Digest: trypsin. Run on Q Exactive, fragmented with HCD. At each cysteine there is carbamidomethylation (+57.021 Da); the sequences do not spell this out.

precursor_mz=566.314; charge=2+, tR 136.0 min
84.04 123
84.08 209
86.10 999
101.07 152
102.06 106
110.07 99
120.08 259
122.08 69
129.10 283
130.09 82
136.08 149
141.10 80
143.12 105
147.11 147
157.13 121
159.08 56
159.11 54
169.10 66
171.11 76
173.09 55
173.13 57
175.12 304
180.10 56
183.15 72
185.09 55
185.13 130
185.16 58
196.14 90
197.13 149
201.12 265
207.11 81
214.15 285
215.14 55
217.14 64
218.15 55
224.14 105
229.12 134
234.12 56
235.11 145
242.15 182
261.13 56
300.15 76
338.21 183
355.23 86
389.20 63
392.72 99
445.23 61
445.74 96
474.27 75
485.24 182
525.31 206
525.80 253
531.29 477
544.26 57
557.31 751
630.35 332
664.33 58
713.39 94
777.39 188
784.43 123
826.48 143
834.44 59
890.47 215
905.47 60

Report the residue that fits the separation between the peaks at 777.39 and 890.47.
Here the gap is 113.08, a match for leucine or isoleucine (L/I) with its residue mass of 113.08.

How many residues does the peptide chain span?
10 amino acid residues.

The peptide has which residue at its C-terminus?
Residue: arginine (R).

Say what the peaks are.
175.12 y1 | 474.27 y4 | 531.29 y5 | 630.35 y6 | 777.39 y7 | 389.20 y7++ | 890.47 y8 | 445.74 y8++ | 242.15 b2 | 355.23 b3 | 713.39 y7-CH4SO | 826.48 y8-CH4SO | 224.14 b2-H2O | 338.21 b3-NH3 | 485.24 b4-NH3 | 101.07 a1 | 214.15 a2 | 557.31 parent-H2O++ | 143.12 internal GI-CO | 171.11 internal GI | 261.13 internal LM(+15.99) | 300.15 internal GIE | 84.04 imm(E-H2O) | 86.10 imm(L/I) | 102.06 imm(E)

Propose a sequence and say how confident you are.
QLLM(+15.99)VGGIER
Confidence: 99%
Other possibilities: n/a

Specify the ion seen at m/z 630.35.
Peak m/z 630.35 -> y6: the last 6 residues (VGGIER), charge 1+.

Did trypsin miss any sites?
None were missed.